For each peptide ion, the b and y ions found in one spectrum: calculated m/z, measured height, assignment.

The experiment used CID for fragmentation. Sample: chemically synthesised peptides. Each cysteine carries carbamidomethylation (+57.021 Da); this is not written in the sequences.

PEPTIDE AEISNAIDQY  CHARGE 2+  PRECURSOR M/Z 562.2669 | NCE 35
182.0812|247 y(1),
201.0870|75 b(2),
310.1397|172 y(2),
314.1711|75 b(3),
401.2031|118 b(4),
425.1667|1000 y(3),
515.2460|140 b(5),
538.2507|645 y(4),
586.2831|312 b(6),
609.2878|236 y(5),
699.3672|924 b(7),
723.3308|97 y(6),
810.3629|194 y(7),
814.3941|172 b(8),
923.4469|54 y(8),
942.4527|516 b(9)

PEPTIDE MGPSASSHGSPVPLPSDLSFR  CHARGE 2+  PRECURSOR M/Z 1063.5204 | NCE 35
409.2194|30 y(3),
522.3035|220 y(4),
637.3304|30 y(5),
724.3624|20 y(6),
755.3141|170 b(8),
798.4125|20 y(15)²⁺,
802.8723|20 b(17)²⁺,
812.3356|90 b(9),
821.4152|540 y(7),
841.9285|50 y(16)²⁺,
877.4470|40 y(17)²⁺,
899.3676|310 b(10),
934.4993|30 y(8),
969.4894|200 y(19)²⁺,
996.4203|20 b(11),
998.0002|50 y(20)²⁺,
1031.5520|1000 y(9),
1095.4888|440 b(12),
1130.6205|30 y(10),
1192.5415|20 b(13),
1227.6732|600 y(11),
1305.6256|370 b(14),
1314.7052|160 y(12),
1371.7267|420 y(13),
1402.6783|10 b(15),
1489.7104|20 b(16),
1508.7856|140 y(14),
1595.8176|60 y(15),
1604.7373|160 b(17),
1682.8496|50 y(16),
1717.8214|20 b(18),
1753.8867|10 y(17),
1951.9219|30 b(20)

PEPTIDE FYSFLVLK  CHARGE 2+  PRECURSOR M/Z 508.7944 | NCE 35
260.1969|20 y(2),
311.1390|270 b(2),
359.2653|30 y(3),
398.1711|40 b(3),
472.3493|30 y(4),
619.4178|60 y(5),
658.3235|10 b(5),
706.4498|1000 y(6),
757.3920|20 b(6),
869.5131|50 y(7),
870.4760|30 b(7)